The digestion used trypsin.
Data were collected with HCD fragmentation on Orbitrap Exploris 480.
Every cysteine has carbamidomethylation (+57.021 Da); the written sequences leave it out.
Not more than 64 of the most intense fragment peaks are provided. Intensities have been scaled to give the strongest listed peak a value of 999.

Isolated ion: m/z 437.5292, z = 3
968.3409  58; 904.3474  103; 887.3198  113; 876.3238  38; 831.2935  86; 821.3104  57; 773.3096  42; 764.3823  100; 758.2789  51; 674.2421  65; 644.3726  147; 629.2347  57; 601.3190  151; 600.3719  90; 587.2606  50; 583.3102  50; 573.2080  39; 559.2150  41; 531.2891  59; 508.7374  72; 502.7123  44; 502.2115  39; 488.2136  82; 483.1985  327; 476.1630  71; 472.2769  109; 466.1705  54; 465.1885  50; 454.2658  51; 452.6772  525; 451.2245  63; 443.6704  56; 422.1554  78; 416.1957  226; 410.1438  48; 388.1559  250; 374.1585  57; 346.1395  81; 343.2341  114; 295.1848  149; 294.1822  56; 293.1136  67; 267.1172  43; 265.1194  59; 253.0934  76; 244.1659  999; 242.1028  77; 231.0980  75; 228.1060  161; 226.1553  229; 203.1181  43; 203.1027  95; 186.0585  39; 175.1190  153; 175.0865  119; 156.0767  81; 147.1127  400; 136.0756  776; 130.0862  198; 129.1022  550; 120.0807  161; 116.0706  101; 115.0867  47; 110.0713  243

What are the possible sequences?
1) M(+15.99)FDHYEEVPK - firm

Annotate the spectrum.
imm(H) (110.0713); imm(F) (120.0807); y1-H2O (129.1022); y1-NH3 (130.0862); imm(Y) (136.0756); y1 (147.1127); y2-H2O (226.1553); y2 (244.1659); internal-DH (253.0934); internal-YE-CO (265.1194); a2 (267.1172); internal-YE (293.1136); y3 (343.2341); b3-CH4SO (346.1395); precursor-CH4SO^3 (416.1957); internal-YEE (422.1554); y7^2 (451.2245); y4-H2O (454.2658); y4 (472.2769); b4-CH4SO (483.1985); y8^2 (508.7374); internal-HYEE (559.2150); y5-H2O (583.3102); y5 (601.3190); y6 (764.3823); b7-CH4SO (904.3474); b7 (968.3409)

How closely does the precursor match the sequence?
The error is +0.7 ppm relative to the theoretical m/z of 437.5289.

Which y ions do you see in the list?
y1, y2, y3, y4, y5, y6, y7 and y8.

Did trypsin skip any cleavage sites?
The peptide contains none.